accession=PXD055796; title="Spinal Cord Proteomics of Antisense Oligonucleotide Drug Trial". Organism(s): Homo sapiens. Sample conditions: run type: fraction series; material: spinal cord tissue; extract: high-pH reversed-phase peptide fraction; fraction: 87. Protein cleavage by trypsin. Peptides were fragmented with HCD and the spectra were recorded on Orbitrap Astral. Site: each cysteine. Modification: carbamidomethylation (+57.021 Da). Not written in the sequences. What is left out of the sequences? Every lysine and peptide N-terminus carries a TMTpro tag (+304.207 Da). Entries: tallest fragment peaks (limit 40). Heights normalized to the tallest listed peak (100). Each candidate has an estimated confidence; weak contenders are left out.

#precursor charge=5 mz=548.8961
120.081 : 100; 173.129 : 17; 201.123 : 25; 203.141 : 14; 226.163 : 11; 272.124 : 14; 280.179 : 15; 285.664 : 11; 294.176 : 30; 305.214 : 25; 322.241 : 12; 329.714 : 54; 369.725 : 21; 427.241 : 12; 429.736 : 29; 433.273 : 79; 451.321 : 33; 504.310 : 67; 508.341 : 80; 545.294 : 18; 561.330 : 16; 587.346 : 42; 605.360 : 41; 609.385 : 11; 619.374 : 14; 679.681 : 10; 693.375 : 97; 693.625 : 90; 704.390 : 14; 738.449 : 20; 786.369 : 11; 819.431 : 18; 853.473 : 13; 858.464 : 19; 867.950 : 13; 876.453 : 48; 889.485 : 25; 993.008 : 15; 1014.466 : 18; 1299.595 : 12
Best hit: QATVGDINTERPGMLD[-18.0106]FTGK (confidence 0.55); else QATVGDINTERPGMLDFT[-18.0106]GK (confidence 0.20)
Observed mass: 2739.444 Da
Peak assignments for the leading candidate: 451.321 (y1), 226.163 (y1++), 508.341 (y2), 609.385 (y3), 853.473 (y5), 427.241 (y5++), 704.390 (y10++), 819.431 (y12++), 876.453 (y13++), 679.681 (y16+++), 433.273 (b1), 504.310 (b2), 605.360 (b3), 993.008 (b16++), 738.449 (y4-H2O), 369.725 (y4-H2O++), 867.950 (y13-NH3++), 587.346 (b3-H2O), 858.464 (b6-H2O), 545.294 (p-H2O^5), 173.129 (int TV-CO), 201.123 (int TV), 272.124 (int VGD), 120.081 (immonium F), 305.214 (cleaved tag)